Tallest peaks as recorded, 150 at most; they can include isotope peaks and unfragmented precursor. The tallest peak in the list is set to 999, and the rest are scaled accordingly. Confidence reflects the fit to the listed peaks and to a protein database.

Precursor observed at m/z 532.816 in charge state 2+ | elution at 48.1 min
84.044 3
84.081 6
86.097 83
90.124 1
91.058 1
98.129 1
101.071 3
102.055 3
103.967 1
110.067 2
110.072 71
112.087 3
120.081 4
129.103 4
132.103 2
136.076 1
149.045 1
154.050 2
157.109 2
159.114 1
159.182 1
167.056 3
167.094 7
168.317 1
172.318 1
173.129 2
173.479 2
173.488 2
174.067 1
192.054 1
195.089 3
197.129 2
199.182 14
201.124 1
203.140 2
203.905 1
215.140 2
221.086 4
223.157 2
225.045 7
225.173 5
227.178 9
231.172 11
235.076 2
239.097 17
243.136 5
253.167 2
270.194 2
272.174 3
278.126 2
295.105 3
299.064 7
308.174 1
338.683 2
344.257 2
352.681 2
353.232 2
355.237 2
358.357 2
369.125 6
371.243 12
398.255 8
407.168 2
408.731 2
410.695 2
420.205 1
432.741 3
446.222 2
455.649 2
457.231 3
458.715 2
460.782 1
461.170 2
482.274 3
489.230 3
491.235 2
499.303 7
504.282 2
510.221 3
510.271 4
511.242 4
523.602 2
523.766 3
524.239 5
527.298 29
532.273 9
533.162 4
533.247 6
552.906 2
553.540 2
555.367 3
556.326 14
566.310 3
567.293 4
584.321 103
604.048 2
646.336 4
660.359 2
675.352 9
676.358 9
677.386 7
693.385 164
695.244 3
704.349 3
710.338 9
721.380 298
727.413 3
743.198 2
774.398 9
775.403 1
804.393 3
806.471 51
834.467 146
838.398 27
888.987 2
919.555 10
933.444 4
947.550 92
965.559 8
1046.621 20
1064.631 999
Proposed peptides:
1. RLQEGHLLV (prob. 0.99)
Modifications: none; Chemical formula: C47H81N15O13; Intensity explained: 85%; Bond coverage: 7 of 8; Protein: Receptor-type tyrosine-protein phosphatase U (PTPRU, Q92729); Measured neutral mass: 1063.617 Da
Labelled peaks:
- p, 1064.63
- b6, 721.38
- a6, 693.39
- b7, 834.47
- b5, 584.32
- b8, 947.55
- L/I immonium, 86.10
- H immonium, 110.07
- a7, 806.47
- b4, 527.30
- a5, 556.33
- y2, 231.17
- a8, 919.56
- b3, 398.26
- a4, 499.30
- b4-NH3, 510.27
- b5-NH3, 567.29
- b6-NH3, 704.35
- E immonium, 102.06
- b5-H2O, 566.31
- E-H2O immonium, 84.04
- Q immonium, 101.07
- R-NH3 immonium, 112.09
- b2, 270.19
- b6-NH3++, 352.68
- y3, 344.26
- b7-H2O++, 408.73
- b2-NH3, 253.17
- internal GHL, 308.17
Likely also present: IIQSIRMGM[+15.9949]/2 at m/z 532.78, with b2 227.18, b3 355.24, y4 510.22, y6 710.34, y7 838.40

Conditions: In terms of species, the sample is from Homo sapiens. The sample: run type: fraction series; strain: SK-N-MC expressing HLA-A*02:01; material: cells; health: Ewing sarcoma; treatment: untreated; extract: HLA class I peptides (bb7.2 immunoprecipitation); fraction: 1. Peptides analyzed as is, no protease digest. Instrument used: Orbitrap Fusion.